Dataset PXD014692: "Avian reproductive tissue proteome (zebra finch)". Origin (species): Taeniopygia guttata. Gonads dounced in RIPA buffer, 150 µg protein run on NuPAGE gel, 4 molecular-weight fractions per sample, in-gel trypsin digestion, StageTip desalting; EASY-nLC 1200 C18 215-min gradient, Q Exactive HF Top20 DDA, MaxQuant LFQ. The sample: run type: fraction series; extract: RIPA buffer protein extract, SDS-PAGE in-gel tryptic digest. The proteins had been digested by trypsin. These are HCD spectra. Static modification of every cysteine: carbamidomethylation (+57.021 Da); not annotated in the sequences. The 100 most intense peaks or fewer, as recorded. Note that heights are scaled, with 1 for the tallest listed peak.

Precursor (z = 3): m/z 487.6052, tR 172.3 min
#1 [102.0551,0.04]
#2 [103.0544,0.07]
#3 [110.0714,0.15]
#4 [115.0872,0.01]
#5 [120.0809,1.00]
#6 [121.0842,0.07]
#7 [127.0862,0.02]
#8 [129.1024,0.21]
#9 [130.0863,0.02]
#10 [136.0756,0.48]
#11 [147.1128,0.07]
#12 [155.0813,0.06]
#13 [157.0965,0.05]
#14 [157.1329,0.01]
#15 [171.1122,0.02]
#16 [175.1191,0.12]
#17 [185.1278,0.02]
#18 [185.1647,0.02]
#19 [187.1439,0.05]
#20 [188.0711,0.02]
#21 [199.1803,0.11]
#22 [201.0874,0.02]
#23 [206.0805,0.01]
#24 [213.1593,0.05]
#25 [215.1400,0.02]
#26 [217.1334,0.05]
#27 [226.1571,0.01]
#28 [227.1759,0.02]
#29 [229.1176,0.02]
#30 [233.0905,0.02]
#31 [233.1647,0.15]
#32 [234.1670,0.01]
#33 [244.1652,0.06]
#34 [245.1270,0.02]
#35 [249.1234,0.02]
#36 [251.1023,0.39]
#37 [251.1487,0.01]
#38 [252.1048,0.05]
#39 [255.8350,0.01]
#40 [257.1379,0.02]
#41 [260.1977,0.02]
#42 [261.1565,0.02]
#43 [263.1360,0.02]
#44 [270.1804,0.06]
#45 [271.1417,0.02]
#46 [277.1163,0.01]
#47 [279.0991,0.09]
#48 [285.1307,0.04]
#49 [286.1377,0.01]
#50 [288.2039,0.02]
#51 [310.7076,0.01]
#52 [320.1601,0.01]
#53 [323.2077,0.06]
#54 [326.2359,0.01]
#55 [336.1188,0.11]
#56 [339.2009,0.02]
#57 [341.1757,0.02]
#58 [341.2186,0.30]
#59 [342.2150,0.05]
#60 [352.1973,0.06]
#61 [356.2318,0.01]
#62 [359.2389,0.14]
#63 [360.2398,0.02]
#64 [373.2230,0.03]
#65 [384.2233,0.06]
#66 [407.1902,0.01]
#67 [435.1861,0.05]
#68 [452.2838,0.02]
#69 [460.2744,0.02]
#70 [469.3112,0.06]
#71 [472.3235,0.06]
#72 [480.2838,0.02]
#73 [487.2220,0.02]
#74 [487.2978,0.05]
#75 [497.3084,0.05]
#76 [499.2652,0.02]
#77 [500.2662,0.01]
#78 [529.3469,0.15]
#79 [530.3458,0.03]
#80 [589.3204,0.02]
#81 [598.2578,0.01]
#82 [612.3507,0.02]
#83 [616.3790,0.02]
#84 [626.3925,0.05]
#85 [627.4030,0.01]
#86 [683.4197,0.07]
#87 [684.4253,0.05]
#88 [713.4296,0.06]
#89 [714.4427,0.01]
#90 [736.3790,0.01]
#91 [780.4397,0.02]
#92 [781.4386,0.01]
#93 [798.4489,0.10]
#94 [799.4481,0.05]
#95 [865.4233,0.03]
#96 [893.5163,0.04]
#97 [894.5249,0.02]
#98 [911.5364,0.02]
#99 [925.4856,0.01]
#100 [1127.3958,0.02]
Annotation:
imm E 102.0551
imm F 120.0809
imm F M+1 121.0842
y1-H2O 129.1024
y1-NH3 130.0863
y1 147.1128
a2 185.1647
b2 213.1593
y2 260.1977
b3 270.1804
int VGN 271.1417
b4 384.2233
y4 460.2744
a5 469.3112
b5-NH3 480.2838
b5 497.3084
y5 589.3204
y6 736.3790
y7 865.4233
Assignment: IVGNLVEFEAELK (prob. 99%)
PTMs: none
Precursor mass error: +1.0 ppm
Intensity explained: 30%
Bond coverage: 10 of 12
From protein: Putative thioredoxin (B5G118)
Protein positions: 4-16
Observed mass: 1459.794 Da
Stretches of unproven order: I1-V2, A10-E11